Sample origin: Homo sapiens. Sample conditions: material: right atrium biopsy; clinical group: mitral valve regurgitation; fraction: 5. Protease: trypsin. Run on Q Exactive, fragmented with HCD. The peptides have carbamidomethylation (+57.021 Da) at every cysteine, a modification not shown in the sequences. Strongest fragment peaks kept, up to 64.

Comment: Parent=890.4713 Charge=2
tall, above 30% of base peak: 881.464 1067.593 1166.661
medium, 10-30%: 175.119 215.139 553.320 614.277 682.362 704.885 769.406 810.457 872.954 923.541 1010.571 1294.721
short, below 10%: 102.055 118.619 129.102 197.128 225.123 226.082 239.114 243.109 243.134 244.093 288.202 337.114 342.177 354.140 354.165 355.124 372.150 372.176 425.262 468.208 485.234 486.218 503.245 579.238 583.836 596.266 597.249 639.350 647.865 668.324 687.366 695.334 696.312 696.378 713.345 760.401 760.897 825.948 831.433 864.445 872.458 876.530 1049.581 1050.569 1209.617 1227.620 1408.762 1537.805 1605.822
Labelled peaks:
m/z 175.119: y_1
m/z 288.202: y_2
m/z 425.262: y_3
m/z 553.320: y_4
m/z 682.362: y_5
m/z 810.457: y_6
m/z 923.541: y_7
m/z 1010.571: y_8
m/z 1067.593: y_9
m/z 1166.661: y_10
m/z 583.836: y_10^2+
m/z 1294.721: y_11
m/z 647.865: y_11^2+
m/z 1408.762: y_12
m/z 704.885: y_12^2+
m/z 1537.805: y_13
m/z 769.406: y_13^2+
m/z 825.948: y_14^2+
m/z 243.134: b_2
m/z 372.176: b_3
m/z 486.218: b_4
m/z 614.277: b_5
m/z 713.345: b_6
m/z 1227.620: b_11
m/z 1605.822: b_14
m/z 1049.581: y_9-H2O
m/z 1050.569: y_9-NH3
m/z 639.350: y_11-NH3^2+
m/z 696.378: y_12-NH3^2+
m/z 760.401: y_13-H2O^2+
m/z 760.897: y_13-NH3^2+
m/z 225.123: b_2-H2O
m/z 354.165: b_3-H2O
m/z 468.208: b_4-H2O
m/z 596.266: b_5-H2O
m/z 597.249: b_5-NH3
m/z 695.334: b_6-H2O
m/z 1209.617: b_11-H2O
m/z 102.055: a_1
m/z 215.139: a_2
m/z 881.464: prec-H2O^2+
m/z 226.082: int. EN-H2O
m/z 243.109: int. NQ
m/z 244.093: int. EN
m/z 342.177: int. NQV
m/z 354.140: int. ENQ-H2O
m/z 372.150: int. ENQ
m/z 485.234: int. LENQ
Best hit: ELENQVGSLKEQHLR, 0.99
Monoisotopic mass: 1778.9275 Da | Error: +0.3 ppm | Precursor neutral mass: 1778.928 Da | Stretches of unproven order: none